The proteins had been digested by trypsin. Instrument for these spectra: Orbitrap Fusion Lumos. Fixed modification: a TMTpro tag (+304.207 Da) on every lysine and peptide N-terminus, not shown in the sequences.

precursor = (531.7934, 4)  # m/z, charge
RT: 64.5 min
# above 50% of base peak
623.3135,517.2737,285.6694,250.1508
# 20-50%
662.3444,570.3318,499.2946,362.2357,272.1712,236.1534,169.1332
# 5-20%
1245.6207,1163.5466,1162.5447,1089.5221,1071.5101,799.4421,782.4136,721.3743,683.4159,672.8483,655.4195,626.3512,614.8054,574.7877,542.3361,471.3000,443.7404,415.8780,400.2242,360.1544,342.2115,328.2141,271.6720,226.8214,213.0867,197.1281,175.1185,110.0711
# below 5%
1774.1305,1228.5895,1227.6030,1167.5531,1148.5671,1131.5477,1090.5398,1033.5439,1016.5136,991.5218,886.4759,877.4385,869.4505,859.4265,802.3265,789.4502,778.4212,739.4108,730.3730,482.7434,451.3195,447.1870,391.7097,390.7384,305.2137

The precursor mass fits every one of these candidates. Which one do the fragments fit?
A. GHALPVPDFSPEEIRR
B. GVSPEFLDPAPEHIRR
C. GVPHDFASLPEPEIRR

The peptide is GHALPVPDFSPEEIRR (A). Count the b and y ions that match: 22 for A, 2 for B and 4 for C.

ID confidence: 99%
Ion assignments: 110.0711 imm H, 169.1332 PV-CO internal, 175.1185 y1, 197.1281 PV internal, 213.0867 PD internal, 250.1508 b2++, 285.6694 b3++, 305.2137 whole tag, 342.2115 b4++, 360.1544 PDF internal, 362.2357 b1, 390.7384 b5++, 391.7097 y6-NH3++, 400.2242 y6++, 415.8780 y10+++, 443.7404 y7++, 447.1870 PDFS internal, 471.3000 a2, 499.2946 b2, 517.2737 y8++, 542.3361 a3, 570.3318 b3, 574.7877 y9++, 614.8054 y10-NH3++, 623.3135 y10++, 655.4195 a4, 672.8483 y11++, 683.4159 b4, 721.3743 y12++, 782.4136 y6-NH3, 799.4421 y6, 869.4505 y7-NH3, 886.4759 y7, 1016.5136 y8-NH3, 1033.5439 y8, 1131.5477 y9-NH3, 1148.5671 y9, 1227.6030 y10-H2O, 1228.5895 y10-NH3, 1245.6207 y10